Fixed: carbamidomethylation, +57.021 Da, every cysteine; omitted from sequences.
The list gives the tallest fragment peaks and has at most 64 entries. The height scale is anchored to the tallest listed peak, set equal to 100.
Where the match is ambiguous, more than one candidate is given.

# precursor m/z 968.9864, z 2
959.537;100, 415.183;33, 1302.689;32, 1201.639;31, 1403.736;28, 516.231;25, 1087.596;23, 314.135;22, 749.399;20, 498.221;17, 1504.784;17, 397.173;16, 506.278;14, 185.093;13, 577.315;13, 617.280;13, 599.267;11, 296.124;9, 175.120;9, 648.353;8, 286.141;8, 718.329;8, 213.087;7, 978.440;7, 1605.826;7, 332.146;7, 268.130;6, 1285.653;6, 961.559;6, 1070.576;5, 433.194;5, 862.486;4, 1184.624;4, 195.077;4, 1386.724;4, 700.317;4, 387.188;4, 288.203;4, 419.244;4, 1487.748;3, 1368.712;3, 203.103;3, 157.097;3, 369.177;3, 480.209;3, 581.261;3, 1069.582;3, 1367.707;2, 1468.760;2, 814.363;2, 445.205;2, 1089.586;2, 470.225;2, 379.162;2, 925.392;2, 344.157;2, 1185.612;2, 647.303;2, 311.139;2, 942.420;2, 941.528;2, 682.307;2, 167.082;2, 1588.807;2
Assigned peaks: 175.12 -> y1+ +R, 288.20 -> y2+ +L, 419.24 -> y3+ +M, 506.28 -> y4+ +S, 577.32 -> y5+ +A, 648.35 -> y6+ +A, 749.40 -> y7+ +T, 862.49 -> y8+ +I, 959.54 -> y9+ +P, 1087.60 -> y10+ +Q, 1201.64 -> y11+ +N, 1302.69 -> y12+ +T, 1403.74 -> y13+ +T, 1504.78 -> y14+ +T, 1605.83 -> y15+ +T, 332.15 -> b3+ +(+42.01)-STT, 433.19 -> b4+ +T, 978.44 -> b9+, 941.53 -> y9-H2O+, 1069.58 -> y10-H2O+, 1070.58 -> y10-NH3+, 1184.62 -> y11-NH3+, 1285.65 -> y12-NH3+, 1487.75 -> y14-NH3+, 1588.81 -> y15-NH3+, 213.09 -> b2-H2O+, 314.14 -> b3-H2O+, 415.18 -> b4-H2O+, 516.23 -> b5-H2O+, 617.28 -> b6-H2O+, 718.33 -> b7-H2O+, 203.10 -> a2+, 344.16 -> TNQ internal, 445.21 -> TTNQ internal
Putative peptide: (+42.01)-STTTTTTNQPITAASMLR (0.99)
Modified residues: acetylation on the N-terminus | Formula: C79H137N23O31S | Calculated mass: 1935.9572 Da | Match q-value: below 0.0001 | Species: Gibberella zeae | Observed mass: 1935.958 Da

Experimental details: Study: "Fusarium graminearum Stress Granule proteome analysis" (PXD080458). In terms of species, the sample is from Fusarium graminearum. The enzyme used for digestion was trypsin. Measurements were performed with Q Exactive as the instrument.